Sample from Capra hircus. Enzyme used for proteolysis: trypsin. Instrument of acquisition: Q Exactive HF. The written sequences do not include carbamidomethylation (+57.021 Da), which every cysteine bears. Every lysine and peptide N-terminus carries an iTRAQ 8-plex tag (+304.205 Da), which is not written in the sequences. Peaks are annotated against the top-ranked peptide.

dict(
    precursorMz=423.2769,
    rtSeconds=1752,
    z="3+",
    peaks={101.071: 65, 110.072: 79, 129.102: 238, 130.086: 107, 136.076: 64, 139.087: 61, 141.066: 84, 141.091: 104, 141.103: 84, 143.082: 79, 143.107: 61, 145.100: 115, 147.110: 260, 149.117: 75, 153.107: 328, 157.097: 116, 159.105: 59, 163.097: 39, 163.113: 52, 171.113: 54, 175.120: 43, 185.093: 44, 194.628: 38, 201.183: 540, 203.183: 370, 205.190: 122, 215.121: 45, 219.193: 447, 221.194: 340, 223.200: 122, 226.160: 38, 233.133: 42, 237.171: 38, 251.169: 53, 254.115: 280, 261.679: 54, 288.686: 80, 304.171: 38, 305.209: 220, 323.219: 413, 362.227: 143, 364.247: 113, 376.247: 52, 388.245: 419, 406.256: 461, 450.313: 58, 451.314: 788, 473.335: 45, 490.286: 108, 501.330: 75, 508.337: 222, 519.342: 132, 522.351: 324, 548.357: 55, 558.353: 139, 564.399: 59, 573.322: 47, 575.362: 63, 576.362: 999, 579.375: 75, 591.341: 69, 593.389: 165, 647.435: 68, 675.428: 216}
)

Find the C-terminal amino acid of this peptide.
Lysine (K).

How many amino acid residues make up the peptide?
Peptide length = 7 residues.

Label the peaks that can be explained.
y1 +K (451.314), y1++ (226.160), y2 +A (522.351), y2++ (261.679), y3 +A (593.389), b1 +T (406.256), b2 +I (519.342), b3 +G (576.362), b4 +V (675.428), y3-NH3++ (288.686), b2-H2O (501.330), b3-H2O (558.353), a4 (647.435), cleaved tag (305.209)

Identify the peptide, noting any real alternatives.
TIGVAAK
Confidence: very strong

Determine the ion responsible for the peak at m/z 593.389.
The identity of the m/z 593.389 peak is y3: the last 3 residues (AAK), charge 1+.

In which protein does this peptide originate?
Heat shock protein 105 kDa (A0A8C2NL81), residues 49 to 55 (other genes whose proteins hold it: 2).